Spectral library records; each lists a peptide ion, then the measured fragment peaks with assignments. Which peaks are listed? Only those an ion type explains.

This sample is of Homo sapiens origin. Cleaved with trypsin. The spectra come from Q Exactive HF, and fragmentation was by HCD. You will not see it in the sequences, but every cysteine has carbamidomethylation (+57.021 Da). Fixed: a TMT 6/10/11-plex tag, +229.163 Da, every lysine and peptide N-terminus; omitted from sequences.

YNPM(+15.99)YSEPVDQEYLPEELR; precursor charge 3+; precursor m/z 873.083
136.076(459) [Y immonium] 158.092(69) [y1-NH3] 169.134(402) [int(PV-CO)] 175.119(302) [y1] 197.128(163) [int(PV)]
199.108(107) [int(EP-CO)] 227.103(212) [int(EP)] 230.170(725) [tag ion] 244.093(180) [int(DQ)] 288.203(328) [y2]
312.155(220) [int(PVD)] 356.145(202) [int(PEE)] 365.238(89) [a1] 373.135(109) [int(DQE)] 393.233(160) [b1]
417.246(120) [y3] 440.214(92) [int(PVDQ)] 469.230(66) [int(LPEE)] 479.282(127) [a2] 507.277(999) [b2]
569.257(100) [int(PVDQE)] 604.329(82) [b3] 626.314(147) [y5-NH3] 643.341(712) [y5] 687.366(172) [b4-CH4SO]
751.365(307) [b4] 756.425(188) [y6] 850.430(93) [b5-CH4SO] 914.428(89) [b5] 919.490(320) [y7]
937.461(123) [b6-CH4SO] 1001.461(65) [b6] 1048.541(90) [y8] 1066.504(185) [b7-CH4SO] 1130.504(149) [b7]
1176.588(114) [y9] 1291.616(133) [y10] 1487.737(104) [y12]
Assignment confidence: 99%

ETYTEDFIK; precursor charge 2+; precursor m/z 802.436
120.081(77) [F immonium] 136.076(73) [Y immonium] 213.087(79) [int(TE-H2O)] 230.170(999) [tag ion] 231.098(46) [int(TE)]
331.218(264) [a1] 346.125(69) [int(TED)] 359.212(363) [b1] 376.276(500) [y1] 432.266(111) [a2]
442.251(40) [b2-H2O] 460.261(247) [b2] 489.360(189) [y2] 595.329(131) [a3] 623.324(141) [b3]
636.428(345) [y3] 696.378(38) [a4] 706.362(45) [b4-H2O] 724.371(118) [b4] 751.455(82) [y4]
825.421(46) [a5] 853.414(83) [b5] 880.498(52) [y5] 950.433(38) [b6-H2O] 968.441(601) [b6]
981.546(66) [y6] 1087.514(68) [a7] 1115.509(155) [b7] 1228.599(41) [b8] 1245.659(41) [y8]
Assignment confidence: 99%

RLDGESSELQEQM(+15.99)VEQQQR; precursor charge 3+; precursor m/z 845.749
158.092(151) [y1-NH3] 175.119(467) [y1] 230.170(681) [tag ion] 240.098(249) [int(QE-H2O)] 257.124(102) [int(QQ)]
258.108(167) [int(QE)] 286.151(103) [y2-NH3] 303.177(145) [y2] 307.694(323) [b3++] 386.271(92) [b1]
400.726(99) [b5++] 431.236(185) [y3] 444.243(103) [b6++] 478.753(150) [b7-H2O++] 487.758(162) [b7++]
542.268(93) [y4-NH3] 543.275(165) [b8-H2O++] 552.280(999) [b8++] 559.294(377) [y4] 597.356(116) [b3-NH3]
608.822(341) [b9++] 614.382(373) [b3] 670.326(101) [y5-H2O] 672.853(336) [b10++] 688.337(447) [y5]
737.372(282) [b11++] 787.405(448) [y6] 800.444(86) [b5] 801.401(134) [b12++] 870.443(433) [y7-CH4SO]
974.511(112) [b7] 998.500(288) [y8-CH4SO] 1075.556(391) [a8] 1086.528(136) [b8-NH3] 1103.552(643) [b8]
1127.543(329) [y9-CH4SO] 1188.643(137) [a9] 1216.638(134) [b9] 1255.598(171) [y10-CH4SO] 1344.688(93) [b10]
Assignment confidence: 99%

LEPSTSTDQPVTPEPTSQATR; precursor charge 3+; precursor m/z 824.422
161.092(47) [int(ST-CO)] 169.134(439) [int(PV-CO)] 171.076(131) [int(ST-H2O)] 171.113(88) [int(TP-CO)] 175.119(153) [y1]
181.097(67) [int(TP-H2O)] 189.087(93) [int(ST)] 197.128(288) [int(PV)] 199.108(222) [int(TP)] 201.123(141) [int(VT)]
209.092(69) [int(EP-H2O)] 217.082(75) [int(TD)] 227.103(184) [int(EP)] 230.170(258) [tag ion] 244.093(85) [int(DQ)]
280.166(48) [int(PVT-H2O)] 298.176(201) [int(PVT)] 315.259(88) [a1] 343.254(209) [b1] 347.202(56) [y3]
380.701(70) [y7++] 414.198(65) [int(PTSQ)] 444.302(132) [a2] 472.297(924) [b2] 485.235(49) [y9-NH3++]
562.295(99) [y5] 569.349(57) [b3] 628.388(62) [a4] 638.371(129) [b4-H2O] 656.382(261) [b4]
663.342(74) [y6] 729.435(117) [a5] 739.419(164) [b5-H2O] 742.384(50) [y7-H2O] 743.366(82) [y7-NH3]
757.430(262) [b5] 760.395(895) [y7] 826.451(142) [b6-H2O] 844.461(154) [b6] 889.437(104) [y8]
927.500(50) [b7-H2O] 945.510(62) [b7] 986.490(999) [y9] 1060.536(490) [b8] 1087.537(302) [y10]
1160.600(85) [a9] 1170.586(48) [b9-H2O] 1186.605(70) [y11] 1188.595(239) [b9] 1283.659(224) [y12]
Assignment confidence: 99%

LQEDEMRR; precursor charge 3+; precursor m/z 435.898
112.087(377) [R-NH3 immonium] 157.108(84) [y1-H2O] 158.092(182) [y1-NH3] 175.119(999) [y1] 230.170(753) [tag ion]
231.634(574) [y3++] 245.077(79) [int(ED)] 287.150(139) [y4-H2O++] 287.642(88) [y4-NH3++] 296.155(407) [y4++]
314.194(217) [y2-NH3] 315.259(298) [a1] 343.254(613) [b1] 353.668(67) [y5++] 443.318(75) [a2]
445.234(259) [y3-NH3] 471.313(376) [b2] 473.704(84) [y7-NH3++] 482.218(91) [y7++] 572.362(89) [a3]
574.278(162) [y4-NH3] 591.304(70) [y4] 600.356(125) [b3] 689.303(85) [y5-NH3] 715.382(388) [b4]
818.347(77) [y6-NH3] 844.424(79) [b5] 946.405(92) [y7-NH3]
Assignment confidence: 99%

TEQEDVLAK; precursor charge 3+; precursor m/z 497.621
157.134(31) [int(LA-CO)] 185.128(44) [int(LA)] 227.066(74) [int(ED-H2O)] 230.170(373) [tag ion] 245.077(56) [int(ED)]
303.223(30) [a1] 331.218(104) [b1] 376.275(443) [y1] 432.265(52) [a2] 447.313(757) [y2]
460.260(285) [b2] 560.326(55) [a3] 560.397(308) [y3] 588.320(223) [b3] 659.464(39) [y4]
689.367(81) [a4] 700.335(32) [b4-NH3] 717.362(125) [b4] 814.380(35) [b5-H2O] 815.360(34) [b5-NH3]
832.389(999) [b5] 903.463(33) [a6] 931.457(71) [b6]
Assignment confidence: 99%